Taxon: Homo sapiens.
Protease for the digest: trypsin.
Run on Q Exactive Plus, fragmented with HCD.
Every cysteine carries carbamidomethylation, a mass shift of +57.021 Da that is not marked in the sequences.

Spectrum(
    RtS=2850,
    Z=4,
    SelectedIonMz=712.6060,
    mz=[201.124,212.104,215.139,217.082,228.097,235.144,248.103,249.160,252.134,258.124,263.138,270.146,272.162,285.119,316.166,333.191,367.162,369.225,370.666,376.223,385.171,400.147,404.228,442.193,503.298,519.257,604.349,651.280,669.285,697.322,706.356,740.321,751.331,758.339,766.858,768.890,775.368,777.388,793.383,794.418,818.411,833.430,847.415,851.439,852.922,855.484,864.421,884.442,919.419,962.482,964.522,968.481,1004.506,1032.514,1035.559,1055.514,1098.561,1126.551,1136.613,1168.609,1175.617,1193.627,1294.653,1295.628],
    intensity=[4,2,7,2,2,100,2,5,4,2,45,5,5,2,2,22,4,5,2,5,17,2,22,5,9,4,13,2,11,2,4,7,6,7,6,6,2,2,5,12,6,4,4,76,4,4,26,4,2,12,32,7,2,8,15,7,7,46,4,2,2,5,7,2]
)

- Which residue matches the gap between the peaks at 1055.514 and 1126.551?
  The distance between the peaks is 71.037, which fits the residue mass of alanine (A), 71.037.

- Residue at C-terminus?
  Residue: lysine (K).

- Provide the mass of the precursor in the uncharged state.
  From (m/z − 1.00728) × 4 we get 2846.395 Da.

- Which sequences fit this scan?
  YVLTGRYDSAPATDGSGTALGW(kyn)TVAWK (probable, 90%)

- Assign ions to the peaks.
  201.124	int. TV
215.139	int. LT
217.082	int. TD
235.144	a2
248.103	int. GW(kyn)
252.134	int. PAT-H2O
258.124	int. AW
263.138	b2
270.146	int. PAT
272.162	int. LTG
316.166	y2-NH3
333.191	y2
376.223	b3
385.171	int. PATD
404.228	y3
442.193	int. PATDG
503.298	y4
519.257	b9-H2O^2
604.349	y5
775.368	b15-H2O^2
777.388	y15^2
794.418	y6
833.430	y7-H2O
851.439	y7
964.522	y8
968.481	b8
1035.559	y9
1055.514	b9
1098.561	a10
1126.551	b10
1136.613	y10
1175.617	y11-H2O
1193.627	y11

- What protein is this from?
  Streptavidin (P22629, Streptomyces avidinii), residues 78 to 104.

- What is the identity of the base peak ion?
  That peak, m/z 235.144, is a2: the first 2 residues (YV), charge 1+, minus CO.